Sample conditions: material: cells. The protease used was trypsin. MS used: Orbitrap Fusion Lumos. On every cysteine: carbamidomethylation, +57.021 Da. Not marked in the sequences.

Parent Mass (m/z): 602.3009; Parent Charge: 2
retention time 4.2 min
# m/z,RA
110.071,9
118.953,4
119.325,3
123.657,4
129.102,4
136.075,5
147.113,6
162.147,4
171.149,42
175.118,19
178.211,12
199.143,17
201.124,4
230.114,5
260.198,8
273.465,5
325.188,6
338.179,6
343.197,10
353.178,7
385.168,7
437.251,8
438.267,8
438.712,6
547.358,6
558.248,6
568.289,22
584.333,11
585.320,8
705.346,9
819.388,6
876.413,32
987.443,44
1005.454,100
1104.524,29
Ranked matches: {"VVEGNHMVYR": "99%"}
PTMs: none
Calculated monoisotopic mass: 1202.5866 Da
Error: +0.5 ppm
Matched intensity: 75%
Order taken from the database: none
Fragment ions:
175.12  y1
338.18  y2
437.25  y3
568.29  y4
705.35  y5
353.18  y5++
819.39  y6
876.41  y7
438.71  y7++
1005.45  y8
1104.52  y9
199.14  b2
987.44  y8-H2O
171.15  a2
110.07  immonium H
136.08  immonium Y